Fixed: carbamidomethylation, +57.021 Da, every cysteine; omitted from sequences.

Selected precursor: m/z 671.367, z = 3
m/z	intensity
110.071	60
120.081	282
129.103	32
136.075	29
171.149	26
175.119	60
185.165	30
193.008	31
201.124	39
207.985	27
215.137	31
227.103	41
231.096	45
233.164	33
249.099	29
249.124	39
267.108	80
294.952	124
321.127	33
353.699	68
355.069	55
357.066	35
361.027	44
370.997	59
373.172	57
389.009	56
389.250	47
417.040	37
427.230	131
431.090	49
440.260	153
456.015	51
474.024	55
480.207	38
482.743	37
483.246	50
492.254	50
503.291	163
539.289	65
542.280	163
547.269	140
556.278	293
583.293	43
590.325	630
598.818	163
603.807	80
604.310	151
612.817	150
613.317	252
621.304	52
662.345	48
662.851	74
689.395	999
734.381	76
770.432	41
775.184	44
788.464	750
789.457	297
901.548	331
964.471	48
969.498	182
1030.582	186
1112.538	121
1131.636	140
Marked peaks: imm H (110.071), imm F (120.081), y1 (175.119), internal-IT (215.137), internal-PE (227.103), internal-TE (231.096), b2-18 (249.099), internal-FT (249.124), b2 (267.108), y3 (389.250), b8-18(2+) (482.743), b8-17(2+) (483.246), b4 (492.254), y4 (503.291), b9-18(2+) (547.269), b9(2+) (556.278), y5 (590.325), b10-18(2+) (603.807), b10-17(2+) (604.310), b10(2+) (612.817), b5 (621.304), b11(2+) (662.345), b11(2+)+i (662.851), y6 (689.395), b6 (734.381), y7 (788.464), y8 (901.548), y9 (1030.582), y10 (1131.636)
Match: HEKPEIFTELVVSNITR
Confidence: 99%
Close rivals: none found
Modified residues: none | Elemental formula: C90H146N24O28 | Calculated monoisotopic mass: 2011.0738 Da | Bonds covered: 13 of 16 | Organism: Homo sapiens | Order not shown by the fragments: H1-E2, K3-P4, I15-T16

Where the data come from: Organism of origin: Homo sapiens. Digestion was done with trypsin. Fragment ions were generated by HCD.